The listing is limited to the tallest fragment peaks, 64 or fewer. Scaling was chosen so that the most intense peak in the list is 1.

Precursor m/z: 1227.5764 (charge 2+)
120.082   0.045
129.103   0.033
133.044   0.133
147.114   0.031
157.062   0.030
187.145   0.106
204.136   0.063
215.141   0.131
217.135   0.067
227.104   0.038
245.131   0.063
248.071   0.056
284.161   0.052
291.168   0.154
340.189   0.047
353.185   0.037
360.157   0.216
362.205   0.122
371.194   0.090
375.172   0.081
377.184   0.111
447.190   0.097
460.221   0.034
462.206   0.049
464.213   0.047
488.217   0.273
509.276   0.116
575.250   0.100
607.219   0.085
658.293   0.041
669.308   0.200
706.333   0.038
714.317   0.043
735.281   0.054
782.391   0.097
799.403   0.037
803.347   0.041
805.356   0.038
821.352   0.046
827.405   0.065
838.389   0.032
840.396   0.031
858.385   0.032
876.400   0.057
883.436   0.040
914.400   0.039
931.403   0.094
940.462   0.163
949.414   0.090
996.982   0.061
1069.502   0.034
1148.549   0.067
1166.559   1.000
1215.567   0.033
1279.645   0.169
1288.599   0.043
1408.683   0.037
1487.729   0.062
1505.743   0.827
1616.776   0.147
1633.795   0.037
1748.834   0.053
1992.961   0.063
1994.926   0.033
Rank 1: TLC(cam)SPFDQPELPEGTLC(cam)FASGK
P(correct): 0.99
Modifications: carbamidomethylation on C3 and carbamidomethylation on C17
Formula: C107H164N26O36S2
Calculated mass: 2453.1243 Da
Mass error: +5.7 ppm
Matched intensity: 84%
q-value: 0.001
Annotated peaks: y1 +K (147.114), y2 +G (204.136), y3 +S (291.168), y4 +A (362.205), y5 +F (509.276), y6 +C(cam) (669.308), y7 +L (782.391), y8 +T (883.436), y9 +G (940.462), y10 +E (1069.502), y11 +P (1166.559), y12 +L (1279.645), y13 +E (1408.683), y14 +P (1505.743), y15 +Q (1633.795), y16 +D (1748.834), y18 +PF (1992.961), y18++ (996.982), b2 +TL (215.141), b3 +C(cam) (375.172), b4 +S (462.206), b6 +PF (706.333), b7 +D (821.352), b8 +Q (949.414), b11 +PEL (1288.599), y1-H2O (129.103), y11-H2O (1148.549), y14-H2O (1487.729), y15-NH3 (1616.776), b7-H2O (803.347), b8-H2O (931.403), a2 (187.145), internal-PF-CO (217.135), internal-PE (227.104), internal-PF (245.131), internal-C(cam)S (248.071), internal-PEL (340.189), internal-PFD (360.157), internal-SPFD (447.190), internal-PFDQ (488.217), internal-PEGTLC(cam) (658.293), internal-PFDQPE (714.317), Imm-F (120.082), Imm-C(cam) (133.044)

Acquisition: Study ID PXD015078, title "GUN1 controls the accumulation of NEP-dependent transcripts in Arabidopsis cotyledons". Sample species: Arabidopsis thaliana. Recorded for this sample: strain: Col-0; genotype: wild type; material: seedlings (cotyledons); treatment: lincomycin; time: 6 days after sowing; extract: soluble protein fraction. The digest was prepared with trypsin. Run on Q Exactive.